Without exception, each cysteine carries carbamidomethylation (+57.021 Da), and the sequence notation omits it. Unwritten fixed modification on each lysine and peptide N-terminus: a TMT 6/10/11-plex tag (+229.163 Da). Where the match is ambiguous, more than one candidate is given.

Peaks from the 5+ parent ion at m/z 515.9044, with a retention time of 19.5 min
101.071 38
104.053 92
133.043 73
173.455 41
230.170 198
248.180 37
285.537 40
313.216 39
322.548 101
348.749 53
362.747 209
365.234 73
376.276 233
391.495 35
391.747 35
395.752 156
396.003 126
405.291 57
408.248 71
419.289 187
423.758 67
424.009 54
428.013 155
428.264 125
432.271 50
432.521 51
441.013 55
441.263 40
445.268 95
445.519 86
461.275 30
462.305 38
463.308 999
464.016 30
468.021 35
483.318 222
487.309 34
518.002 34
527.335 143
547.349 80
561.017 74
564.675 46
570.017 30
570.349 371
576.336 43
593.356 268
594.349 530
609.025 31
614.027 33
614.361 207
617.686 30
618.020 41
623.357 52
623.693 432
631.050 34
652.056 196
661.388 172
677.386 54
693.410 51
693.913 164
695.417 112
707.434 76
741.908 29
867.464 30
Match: KHLQQEKECLMSK
How sure: 0.99
Modifications: only the fixed ones; Formula: C101[13C]16H199N25[15N]4O30S2; Monoisotopic mass: 2574.4797 Da; Precursor mass error: +2.3 ppm; Matched intensity: 60%; Protein: Outer dense fiber protein 2 (ODF2, Q5BJF6); Position in protein: 198-210; Taxon: Homo sapiens; Observed mass: 2574.486 Da
Annotation:
- 376.276: y1
- 463.308: y2
- 594.349: y3
- 707.434: y4
- 867.464: y5
- 677.386: y7(2+)
- 741.908: y8(2+)
- 362.747: b2(2+)
- 419.289: b3(2+)
- 483.318: b4(2+)
- 322.548: b4(3+)
- 547.349: b5(2+)
- 365.234: b5(3+)
- 408.248: b6(3+)
- 527.335: b7(3+)
- 570.349: b8(3+)
- 623.693: b9(3+)
- 661.388: b10(3+)
- 576.336: y3-H2O
- 487.309: internal EK
- 101.071: Q immonium
- 104.053: M immonium
- 133.043: C(cam) immonium
- 230.170: intact tag

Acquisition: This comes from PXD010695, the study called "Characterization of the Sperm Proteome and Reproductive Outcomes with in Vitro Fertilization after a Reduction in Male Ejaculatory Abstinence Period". Origin (species): Homo sapiens. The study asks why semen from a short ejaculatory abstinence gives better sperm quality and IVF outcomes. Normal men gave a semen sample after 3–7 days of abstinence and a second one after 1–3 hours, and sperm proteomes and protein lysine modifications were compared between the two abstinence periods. The sample: material: sperm from semen; clinical group: normal. For digestion, trypsin was used. MS2 spectra: HCD, acquired on Orbitrap Fusion.